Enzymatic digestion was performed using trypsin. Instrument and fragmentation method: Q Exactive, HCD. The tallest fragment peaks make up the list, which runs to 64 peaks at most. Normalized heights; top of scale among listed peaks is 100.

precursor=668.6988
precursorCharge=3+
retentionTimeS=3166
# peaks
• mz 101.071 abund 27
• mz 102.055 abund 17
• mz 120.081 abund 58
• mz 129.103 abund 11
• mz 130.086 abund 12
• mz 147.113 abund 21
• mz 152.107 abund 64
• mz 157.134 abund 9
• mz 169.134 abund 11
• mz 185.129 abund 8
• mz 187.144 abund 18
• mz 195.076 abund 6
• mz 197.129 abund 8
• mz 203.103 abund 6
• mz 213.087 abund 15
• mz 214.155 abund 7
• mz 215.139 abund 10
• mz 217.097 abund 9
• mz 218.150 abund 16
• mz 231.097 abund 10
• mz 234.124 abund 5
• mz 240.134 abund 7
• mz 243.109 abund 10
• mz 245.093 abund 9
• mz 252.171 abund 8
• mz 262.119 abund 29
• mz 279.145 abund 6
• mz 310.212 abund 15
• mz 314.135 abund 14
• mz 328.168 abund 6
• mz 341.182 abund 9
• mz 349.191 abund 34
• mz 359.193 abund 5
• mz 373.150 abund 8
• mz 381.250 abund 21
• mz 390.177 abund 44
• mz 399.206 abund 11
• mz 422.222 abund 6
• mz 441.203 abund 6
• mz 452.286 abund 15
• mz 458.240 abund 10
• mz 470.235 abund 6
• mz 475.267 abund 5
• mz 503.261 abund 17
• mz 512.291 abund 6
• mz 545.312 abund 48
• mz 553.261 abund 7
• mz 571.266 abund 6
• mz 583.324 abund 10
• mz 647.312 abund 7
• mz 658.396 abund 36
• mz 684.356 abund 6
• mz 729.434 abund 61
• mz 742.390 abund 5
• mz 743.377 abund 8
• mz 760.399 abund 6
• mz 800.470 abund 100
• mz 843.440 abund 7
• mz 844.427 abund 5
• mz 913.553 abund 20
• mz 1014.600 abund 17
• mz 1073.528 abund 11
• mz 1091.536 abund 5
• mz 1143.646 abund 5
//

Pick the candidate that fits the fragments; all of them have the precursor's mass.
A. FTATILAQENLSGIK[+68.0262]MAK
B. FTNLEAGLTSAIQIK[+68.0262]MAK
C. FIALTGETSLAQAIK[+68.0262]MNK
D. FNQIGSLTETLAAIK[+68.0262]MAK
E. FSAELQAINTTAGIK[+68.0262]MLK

Choice D (FNQIGSLTETLAAIK[+68.0262]MAK). Series b and y, matched ions: 5 for A, 5 for B, 1 for C, 16 for D and 1 for E.

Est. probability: 99%
Peaks accounted for:
147.113  y1
218.150  y2
349.191  y3
545.312  y4
658.396  y5
729.434  y6
800.470  y7
913.553  y8
1014.600  y9
1143.646  y10
262.119  b2
390.177  b3
503.261  b4
647.312  b6
760.399  b7
1091.536  b10
129.103  y1-H2O
130.086  y1-NH3
245.093  b2-NH3
373.150  b3-NH3
742.390  b7-H2O
743.377  b7-NH3
843.440  b8-H2O
844.427  b8-NH3
1073.528  b10-H2O
234.124  a2
475.267  a4
157.134  int(LA-CO)
185.129  int(LA)
187.144  int(LT-CO)
197.129  int(LT-H2O)
203.103  int(TE-CO)
213.087  int(TE-H2O)
215.139  int(LT)
231.097  int(TE)
243.109  int(NQ)
310.212  int(IK[+68.0262])
328.168  int(K[+68.0262]M)
359.193  int(GSLT)
381.250  int(AIK[+68.0262])
399.206  int(K[+68.0262]MA)
452.286  int(AAIK[+68.0262])
512.291  int(AIK[+68.0262]M)
101.071  immonium Q
102.055  immonium E
120.081  immonium F